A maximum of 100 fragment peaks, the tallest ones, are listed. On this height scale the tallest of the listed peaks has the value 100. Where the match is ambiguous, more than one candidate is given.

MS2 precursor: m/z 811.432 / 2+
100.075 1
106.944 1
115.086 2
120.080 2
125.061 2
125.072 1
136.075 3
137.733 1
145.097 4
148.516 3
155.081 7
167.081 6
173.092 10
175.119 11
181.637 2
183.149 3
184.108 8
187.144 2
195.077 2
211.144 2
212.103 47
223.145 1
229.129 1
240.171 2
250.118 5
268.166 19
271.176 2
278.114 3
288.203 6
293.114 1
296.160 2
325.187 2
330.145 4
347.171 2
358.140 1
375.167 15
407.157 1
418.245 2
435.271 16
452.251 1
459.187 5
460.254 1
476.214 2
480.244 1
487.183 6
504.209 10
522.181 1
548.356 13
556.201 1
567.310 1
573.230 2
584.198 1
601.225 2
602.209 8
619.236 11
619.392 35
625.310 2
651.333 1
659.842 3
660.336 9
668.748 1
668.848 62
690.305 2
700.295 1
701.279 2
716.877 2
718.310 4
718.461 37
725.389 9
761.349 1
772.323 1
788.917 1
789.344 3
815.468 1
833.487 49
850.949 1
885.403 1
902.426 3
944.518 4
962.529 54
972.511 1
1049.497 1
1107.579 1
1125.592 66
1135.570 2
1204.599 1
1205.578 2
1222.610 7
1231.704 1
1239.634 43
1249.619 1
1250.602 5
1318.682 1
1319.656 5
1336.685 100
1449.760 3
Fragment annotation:
- 175.119: y1
- 288.203: y2
- 435.271: y3
- 548.356: y4
- 619.392: y5
- 718.461: y6
- 833.487: y7
- 962.529: y8
- 1125.592: y9
- 1239.634: y10
- 1336.685: y11
- 668.848: y11 2+
- 1449.760: y12
- 725.389: y12 2+
- 173.092: b2
- 660.336: b6
- 271.176: y2-NH3
- 418.245: y3-NH3
- 944.518: y8-H2O
- 1107.579: y9-H2O
- 1222.610: y10-NH3
- 1318.682: y11-H2O
- 1319.656: y11-NH3
- 659.842: y11-H2O 2+
- 716.877: y12-NH3 2+
- 155.081: b2-H2O
- 268.166: b3-H2O
- 480.244: b5-NH3
- 145.097: a2
- 183.149: internal LP-CO
- 184.108: internal PN-CO
- 211.144: internal LP
- 212.103: internal PN
- 250.118: internal NY-CO
- 278.114: internal NY
- 293.114: internal YE
- 325.187: internal LPN
- 375.167: internal PNY
- 407.157: internal NYE
- 504.209: internal PNYE
- 522.181: internal NYED
- 619.236: internal PNYED
- 120.080: Imm-F
- 136.075: Imm-Y
Sequence: ATLPNYEDVALFLR
Match confidence: very high, 99%
Calculated mass: 1620.8512 Da; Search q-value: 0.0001; Measured neutral mass: 1620.849 Da; Termini: one end was not made by the enzyme

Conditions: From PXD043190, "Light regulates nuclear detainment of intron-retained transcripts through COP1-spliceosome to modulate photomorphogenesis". Origin (species): Arabidopsis thaliana. Recorded for this sample: genotype: DCS3 overexpression (HA tag); treatment: immunoprecipitation bait DCS3 (HA tag). The peptides come from proteins digested with trypsin. The measurements used Orbitrap Fusion as the mass spectrometer and HCD for fragmentation.